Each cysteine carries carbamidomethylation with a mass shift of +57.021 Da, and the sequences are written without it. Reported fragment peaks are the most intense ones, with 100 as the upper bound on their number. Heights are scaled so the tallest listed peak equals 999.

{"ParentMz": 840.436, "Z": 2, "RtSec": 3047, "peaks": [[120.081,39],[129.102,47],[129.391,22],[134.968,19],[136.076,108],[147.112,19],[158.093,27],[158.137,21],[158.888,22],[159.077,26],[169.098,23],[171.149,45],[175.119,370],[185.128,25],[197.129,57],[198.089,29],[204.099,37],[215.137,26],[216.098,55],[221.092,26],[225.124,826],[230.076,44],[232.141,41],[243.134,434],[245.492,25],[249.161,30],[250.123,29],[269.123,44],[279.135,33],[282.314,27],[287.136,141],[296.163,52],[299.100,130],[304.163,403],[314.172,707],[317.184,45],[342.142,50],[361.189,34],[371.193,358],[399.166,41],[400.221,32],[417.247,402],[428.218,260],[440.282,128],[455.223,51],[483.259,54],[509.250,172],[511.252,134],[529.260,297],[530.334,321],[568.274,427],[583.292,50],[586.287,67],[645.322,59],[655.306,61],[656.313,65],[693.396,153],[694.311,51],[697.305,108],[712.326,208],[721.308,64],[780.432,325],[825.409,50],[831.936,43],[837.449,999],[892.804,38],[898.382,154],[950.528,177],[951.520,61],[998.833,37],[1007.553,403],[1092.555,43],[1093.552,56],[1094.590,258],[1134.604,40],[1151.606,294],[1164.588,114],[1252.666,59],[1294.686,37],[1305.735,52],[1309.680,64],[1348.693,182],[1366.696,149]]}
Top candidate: (ac)-SIAGGTGSGLGSYLLER 99%
Explained intensity: 79% | Bonds covered: 15 of 16 | Measured neutral mass: 1678.857 Da | Order taken from the database: S1-I2
Assignments: 175.12 is y1, 304.16 is y2, 417.25 is y3, 530.33 is y4, 693.40 is y5, 780.43 is y6, 837.45 is y7, 950.53 is y8, 1007.55 is y9, 1094.59 is y10, 1151.61 is y11, 1252.67 is y12, 1309.68 is y13, 1366.70 is y14, 243.13 is b2, 314.17 is b3, 371.19 is b4, 428.22 is b5, 529.26 is b6, 586.29 is b7, 158.09 is y1-NH3, 287.14 is y2-NH3, 400.22 is y3-NH3, 1348.69 is y14-H2O, 225.12 is b2-H2O, 296.16 is b3-H2O, 511.25 is b6-H2O, 568.27 is b7-H2O, 655.31 is b8-H2O, 712.33 is b9-H2O, 825.41 is b10-H2O, 215.14 is a2, 159.08 is internal-GT, 185.13 is internal-IA, 198.09 is internal-GGT-H2O, 216.10 is internal-GGT, 136.08 is immonium Y

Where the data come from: The sample was sourced from Homo sapiens. These are HCD spectra.